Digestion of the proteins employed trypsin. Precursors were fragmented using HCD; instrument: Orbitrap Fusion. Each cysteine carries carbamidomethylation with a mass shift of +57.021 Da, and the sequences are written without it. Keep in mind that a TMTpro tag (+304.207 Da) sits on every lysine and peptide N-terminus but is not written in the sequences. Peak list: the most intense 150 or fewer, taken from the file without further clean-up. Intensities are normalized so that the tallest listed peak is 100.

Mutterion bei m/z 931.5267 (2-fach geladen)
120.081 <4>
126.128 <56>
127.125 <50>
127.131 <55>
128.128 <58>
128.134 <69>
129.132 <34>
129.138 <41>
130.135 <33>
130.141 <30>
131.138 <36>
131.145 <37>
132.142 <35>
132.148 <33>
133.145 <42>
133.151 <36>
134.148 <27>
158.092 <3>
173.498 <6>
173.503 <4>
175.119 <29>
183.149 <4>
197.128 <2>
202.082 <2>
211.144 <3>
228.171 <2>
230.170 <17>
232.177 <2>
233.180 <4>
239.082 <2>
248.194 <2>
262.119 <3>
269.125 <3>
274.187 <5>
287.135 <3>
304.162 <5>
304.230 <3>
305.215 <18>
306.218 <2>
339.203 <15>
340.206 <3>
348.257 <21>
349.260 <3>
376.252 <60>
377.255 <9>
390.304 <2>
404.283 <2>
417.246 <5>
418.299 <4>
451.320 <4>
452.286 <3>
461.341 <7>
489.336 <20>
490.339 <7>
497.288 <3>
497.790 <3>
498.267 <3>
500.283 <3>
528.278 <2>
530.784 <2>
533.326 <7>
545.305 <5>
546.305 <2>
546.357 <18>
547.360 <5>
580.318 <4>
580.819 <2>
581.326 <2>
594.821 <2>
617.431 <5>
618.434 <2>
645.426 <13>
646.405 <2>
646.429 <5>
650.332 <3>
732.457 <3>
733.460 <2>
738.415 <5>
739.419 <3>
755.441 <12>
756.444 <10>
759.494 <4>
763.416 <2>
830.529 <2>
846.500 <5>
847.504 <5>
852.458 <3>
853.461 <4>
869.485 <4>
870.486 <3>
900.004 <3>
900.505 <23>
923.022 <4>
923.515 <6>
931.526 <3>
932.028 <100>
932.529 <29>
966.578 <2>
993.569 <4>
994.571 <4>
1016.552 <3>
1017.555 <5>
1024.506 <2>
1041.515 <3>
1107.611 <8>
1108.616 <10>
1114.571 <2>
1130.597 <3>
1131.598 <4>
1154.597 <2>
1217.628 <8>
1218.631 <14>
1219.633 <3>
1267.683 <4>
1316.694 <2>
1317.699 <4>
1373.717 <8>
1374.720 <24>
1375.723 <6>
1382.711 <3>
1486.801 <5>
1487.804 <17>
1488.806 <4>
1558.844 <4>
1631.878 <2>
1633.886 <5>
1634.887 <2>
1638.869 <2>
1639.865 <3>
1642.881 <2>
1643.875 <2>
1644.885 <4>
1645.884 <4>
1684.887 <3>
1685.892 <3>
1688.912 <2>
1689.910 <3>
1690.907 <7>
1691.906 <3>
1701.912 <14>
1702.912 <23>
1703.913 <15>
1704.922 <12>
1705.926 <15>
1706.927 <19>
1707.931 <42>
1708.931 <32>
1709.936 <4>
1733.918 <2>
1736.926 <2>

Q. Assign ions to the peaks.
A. 128.134 (tag reporter) | 376.252 (b1) | 128.128 (tag reporter) | 126.128 (tag reporter) | 127.131 (tag reporter) | 127.125 (tag reporter) | 133.145 (tag reporter) | 129.138 (tag reporter) | 131.145 (tag reporter) | 131.138 (tag reporter) | 133.151 (tag reporter) | 132.142 (tag reporter) | 129.132 (tag reporter) | 130.135 (tag reporter) | 132.148 (tag reporter) | 130.141 (tag reporter) | 175.119 (y1) | 134.148 (tag reporter) | 348.257 (a1) | 489.336 (b2) | 305.215 (whole tag) | 546.357 (b3) | 339.203 (internal-PLQ) | 645.426 (b4) | 755.441 (y6) | 1108.616 (b8 13C) | 756.444 (y6 13C) | 377.255 (b1 13C) | 1373.717 (y12) | 1107.611 (b8) | 1217.628 (y10) | 461.341 (a2) | 490.339 (b2 13C) | 846.500 (b6) | 847.504 (b6 13C) | 547.360 (b3 13C) | 646.429 (b4 13C) | 545.305 (y4) | 1486.801 (y13) | 304.162 (y2) | 617.431 (a4) | 417.246 (y3) | 738.415 (y6-NH3) | 120.081 (imm(F)) | 869.485 (y7) | 994.571 (b7 13C) | 993.569 (b7) | 931.526 (p++) | 340.206 (internal-PLQ 13C) | 650.332 (y11-NH3++) | 739.419 (y6-NH3 13C) | 870.486 (y7 13C) | 732.457 (b5) | 158.092 (y1-NH3) | 852.458 (y7-NH3) | 452.286 (internal-PLQI) | 349.260 (a1 13C) | 1130.597 (y9) | 287.135 (y2-NH3) | 1016.552 (y8) | 618.434 (a4 13C) | 528.278 (y4-NH3) | 581.326 (internal-PLQIE) | 733.460 (b5 13C) | 546.305 (y4 13C) | 1316.694 (y11) | 306.218 (whole tag 13C)

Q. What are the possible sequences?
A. AIGVSNFNPLQIER - near certain, 99%
Further peaks fit a co-eluting peptide: LDLIAQQMM(+15.99)PEVR/2 at m/z 932.50, with 274.187 (y2) | 500.283 (y4) | 533.326 (b2) | 646.405 (b3) | 759.494 (b4) | 830.529 (b5)